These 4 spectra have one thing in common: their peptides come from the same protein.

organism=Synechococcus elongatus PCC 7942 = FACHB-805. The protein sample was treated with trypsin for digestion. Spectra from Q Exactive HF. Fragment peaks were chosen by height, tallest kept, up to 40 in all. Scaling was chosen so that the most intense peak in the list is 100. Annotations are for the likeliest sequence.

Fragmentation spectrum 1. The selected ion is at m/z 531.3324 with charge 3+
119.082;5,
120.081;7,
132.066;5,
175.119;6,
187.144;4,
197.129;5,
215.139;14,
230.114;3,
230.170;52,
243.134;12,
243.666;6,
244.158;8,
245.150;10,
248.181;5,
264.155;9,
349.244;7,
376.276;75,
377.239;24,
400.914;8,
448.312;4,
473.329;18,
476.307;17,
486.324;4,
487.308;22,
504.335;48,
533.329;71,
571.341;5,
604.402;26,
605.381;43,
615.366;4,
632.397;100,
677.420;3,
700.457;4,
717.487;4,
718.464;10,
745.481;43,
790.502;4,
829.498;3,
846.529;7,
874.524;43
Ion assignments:
* 376.276 = y1+ +K[+229.1629]
* 504.335 = y2+ +Q
* 605.381 = y3+ +T
* 718.464 = y4+ +L
* 377.239 = b1+ +[+229.1629]-F
* 476.307 = b2+ +V
* 533.329 = b3+ +G
* 632.397 = b4+ +V
* 745.481 = b5+ +L
* 874.524 = b6+ +E
* 486.324 = y2-H2O+
* 487.308 = y2-NH3+
* 244.158 = y2-NH3++
* 700.457 = y4-H2O+
* 829.498 = y5-H2O+
* 349.244 = a1+
* 448.312 = a2+
* 604.402 = a4+
* 717.487 = a5+
* 846.529 = a6+
* 187.144 = internal LT-CO
* 197.129 = internal LT-H2O
* 215.139 = internal LT
* 230.114 = internal TQ
* 243.134 = internal LE
* 120.081 = imm(F)
* 230.170 = intact tag
Proposed peptides:
* [+229.1629]-FVGVLELTQK[+229.1629], secure

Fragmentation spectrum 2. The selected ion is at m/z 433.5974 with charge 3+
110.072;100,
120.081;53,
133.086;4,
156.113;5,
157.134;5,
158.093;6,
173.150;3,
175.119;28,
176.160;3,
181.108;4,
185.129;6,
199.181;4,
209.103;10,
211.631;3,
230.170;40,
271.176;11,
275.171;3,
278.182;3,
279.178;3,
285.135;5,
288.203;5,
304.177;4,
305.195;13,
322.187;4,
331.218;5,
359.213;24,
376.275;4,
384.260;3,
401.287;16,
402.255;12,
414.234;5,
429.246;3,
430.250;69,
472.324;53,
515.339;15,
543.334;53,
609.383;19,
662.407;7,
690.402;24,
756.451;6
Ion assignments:
* 175.119 = y1+ +R
* 288.203 = y2+ +I
* 401.287 = y3+ +L
* 472.324 = y4+ +A
* 609.383 = y5+ +H
* 305.195 = y5++
* 756.451 = y6+ +F
* 359.213 = b1+ +[+229.1629]-E
* 430.250 = b2+ +A
* 543.334 = b3+ +I
* 690.402 = b4+ +F
* 414.234 = b5++ +H
* 158.093 = y1-NH3+
* 271.176 = y2-NH3+
* 384.260 = y3-NH3+
* 331.218 = a1+
* 402.255 = a2+
* 515.339 = a3+
* 662.407 = a4+
* 157.134 = internal AI-CO
* 181.108 = internal HA-CO
* 185.129 = internal AI
* 209.103 = internal HA
* 285.135 = internal FH
* 322.187 = internal HAL
* 110.072 = imm(H)
* 120.081 = imm(F)
* 230.170 = intact tag
Proposed peptides:
* [+229.1629]-EAIFHALIR, secure

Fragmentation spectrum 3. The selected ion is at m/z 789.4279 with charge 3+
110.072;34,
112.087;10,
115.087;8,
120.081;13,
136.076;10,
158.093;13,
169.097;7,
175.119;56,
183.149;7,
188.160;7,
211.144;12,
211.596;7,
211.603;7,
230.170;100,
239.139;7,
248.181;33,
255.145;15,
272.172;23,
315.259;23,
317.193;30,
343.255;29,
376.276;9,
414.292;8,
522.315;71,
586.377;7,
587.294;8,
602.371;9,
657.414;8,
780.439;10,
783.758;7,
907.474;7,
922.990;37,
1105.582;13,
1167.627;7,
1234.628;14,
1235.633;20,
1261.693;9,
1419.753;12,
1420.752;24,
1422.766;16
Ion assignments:
* 175.119 = y1+ +R
* 272.172 = y2+ +P
* 522.315 = y4+ +HL
* 907.474 = y8+
* 1167.627 = y10+ +FL
* 343.255 = b1+ +[+229.1629]-I
* 414.292 = b2+ +A
* 586.377 = b4+ +TA
* 657.414 = b5+ +A
* 922.990 = b15++
* 158.093 = y1-NH3+
* 255.145 = y2-NH3+
* 315.259 = a1+
* 783.758 = parent-NH3+++
* 183.149 = internal LP-CO
* 211.144 = internal LP
* 110.072 = imm(H)
* 112.087 = imm(R-NH3)
* 120.081 = imm(F)
* 230.170 = intact tag
Proposed peptides:
* [+229.1629]-IATAAERQEFLAQADHLPR, secure

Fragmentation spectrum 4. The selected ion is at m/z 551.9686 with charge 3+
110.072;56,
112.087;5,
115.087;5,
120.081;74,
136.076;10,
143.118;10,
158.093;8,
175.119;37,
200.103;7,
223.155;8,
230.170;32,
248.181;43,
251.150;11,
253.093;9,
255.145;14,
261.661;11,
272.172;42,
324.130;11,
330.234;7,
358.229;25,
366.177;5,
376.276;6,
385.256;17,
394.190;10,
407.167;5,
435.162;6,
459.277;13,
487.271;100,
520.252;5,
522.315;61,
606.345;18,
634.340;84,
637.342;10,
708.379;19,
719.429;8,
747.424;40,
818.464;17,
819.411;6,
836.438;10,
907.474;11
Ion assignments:
* 175.119 = y1+ +R
* 272.172 = y2+ +P
* 385.256 = y3+ +L
* 522.315 = y4+ +H
* 261.661 = y4++
* 637.342 = y5+ +D
* 708.379 = y6+ +A
* 836.438 = y7+ +Q
* 907.474 = y8+ +A
* 358.229 = b1+ +[+229.1629]-Q
* 487.271 = b2+ +E
* 634.340 = b3+ +F
* 747.424 = b4+ +L
* 818.464 = b5+ +A
* 158.093 = y1-NH3+
* 255.145 = y2-NH3+
* 819.411 = y7-NH3+
* 330.234 = a1+
* 459.277 = a2+
* 606.345 = a3+
* 719.429 = a4+
* 200.103 = internal AQ
* 223.155 = internal HL-CO
* 251.150 = internal HL
* 253.093 = internal DH
* 324.130 = internal ADH
* 366.177 = internal DHL
* 110.072 = imm(H)
* 112.087 = imm(R-NH3)
* 120.081 = imm(F)
* 230.170 = intact tag
Proposed peptides:
* [+229.1629]-QEFLAQADHLPR, secure

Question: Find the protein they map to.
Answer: Sulfate adenylyltransferase (sat, Q31RJ2).

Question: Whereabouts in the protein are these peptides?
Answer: IATAAERQEFLAQADHLPR (19-37), QEFLAQADHLPR (26-37), FVGVLELTQK (114-123), EAIFHALIR (273-281).

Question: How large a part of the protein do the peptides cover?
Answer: 38 out of 395 residues (10%).